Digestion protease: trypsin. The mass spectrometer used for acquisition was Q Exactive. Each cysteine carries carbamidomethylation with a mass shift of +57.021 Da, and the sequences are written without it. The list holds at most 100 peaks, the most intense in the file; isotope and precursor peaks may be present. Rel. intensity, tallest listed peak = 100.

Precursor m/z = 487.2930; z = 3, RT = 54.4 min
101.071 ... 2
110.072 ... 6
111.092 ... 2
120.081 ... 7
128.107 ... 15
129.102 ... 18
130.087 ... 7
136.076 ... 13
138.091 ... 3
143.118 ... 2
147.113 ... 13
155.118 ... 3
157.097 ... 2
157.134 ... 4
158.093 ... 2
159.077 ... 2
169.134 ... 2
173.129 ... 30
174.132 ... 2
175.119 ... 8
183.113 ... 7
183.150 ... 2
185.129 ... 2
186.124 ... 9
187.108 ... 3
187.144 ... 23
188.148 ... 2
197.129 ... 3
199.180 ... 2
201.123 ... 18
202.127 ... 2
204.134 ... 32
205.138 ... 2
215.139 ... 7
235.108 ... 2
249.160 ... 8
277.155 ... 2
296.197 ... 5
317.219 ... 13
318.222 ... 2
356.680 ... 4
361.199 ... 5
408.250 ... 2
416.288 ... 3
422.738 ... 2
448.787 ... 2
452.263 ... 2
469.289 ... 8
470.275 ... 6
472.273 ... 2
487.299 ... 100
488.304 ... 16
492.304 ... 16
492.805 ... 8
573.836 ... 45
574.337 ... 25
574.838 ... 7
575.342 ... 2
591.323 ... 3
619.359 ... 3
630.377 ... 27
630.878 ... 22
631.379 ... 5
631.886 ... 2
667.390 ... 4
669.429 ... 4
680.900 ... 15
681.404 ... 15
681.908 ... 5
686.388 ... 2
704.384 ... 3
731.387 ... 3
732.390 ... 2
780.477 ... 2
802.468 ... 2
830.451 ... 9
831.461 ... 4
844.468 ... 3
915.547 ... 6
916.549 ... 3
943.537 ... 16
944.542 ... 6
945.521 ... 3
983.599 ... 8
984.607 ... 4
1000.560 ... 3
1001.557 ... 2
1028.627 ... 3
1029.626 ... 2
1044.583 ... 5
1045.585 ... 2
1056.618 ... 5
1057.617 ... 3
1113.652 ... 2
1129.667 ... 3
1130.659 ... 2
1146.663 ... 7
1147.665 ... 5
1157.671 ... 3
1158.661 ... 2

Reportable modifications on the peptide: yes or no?
No.

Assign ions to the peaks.
147.113 [y1 +K], 204.134 [y2 +G], 317.219 [y3 +I], 416.288 [y4 +V], 669.429 [y7 +PGV], 448.787 [y9++ +AR], 983.599 [y10 +S], 492.304 [y10++], 1146.663 [y11 +Y], 573.836 [y11++], 630.377 [y12++ +I], 680.900 [y13++ +T], 201.123 [b2 +VT], 945.521 [b9], 1044.583 [b10 +V], 129.102 [y1-H2O], 130.087 [y1-NH3], 186.124 [y2-H2O], 187.108 [y2-NH3], 183.113 [b2-H2O], 296.197 [b3-H2O], 173.129 [a2], 157.097 [internal GV], 159.077 [internal SA], 187.144 [internal TI-CO], 197.129 [internal TI-H2O], 215.139 [internal TI], 249.160 [internal IY-CO], 277.155 [internal IY], 136.076 [imm. Y], 174.132 [a2 M+1], 188.148 [internal TI-CO M+1], 202.127 [b2 M+1], 205.138 [y2 M+1], 318.222 [y3 M+1], 492.805 [y10++ M+1], 574.337 [y11++ M+1], 574.838 [y11++ M+2], 575.342 [y11++ M+3], 630.878 [y12++ M+1], 631.379 [y12++ M+2], 631.886 [y12++ M+3], 681.404 [y13++ M+1], 681.908 [y13++ M+2], 984.607 [y10 M+1], 1045.585 [b10 M+1], 1147.665 [y11 M+1]

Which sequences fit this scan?
VTIYSARPGVVIGK [firm]

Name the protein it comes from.
Small ribosomal subunit protein uS3 (rpsC, A0A3G8M865, Methylocystis rosea), residues 66 to 79.

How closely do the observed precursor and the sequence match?
m/z (calc) = 487.2926; error = +0.9 ppm.

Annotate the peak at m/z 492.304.
m/z 492.304 = y10++; the last 10 residues (SARPGVVIGK), charge 2+.

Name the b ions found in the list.
b2, b9 and b10.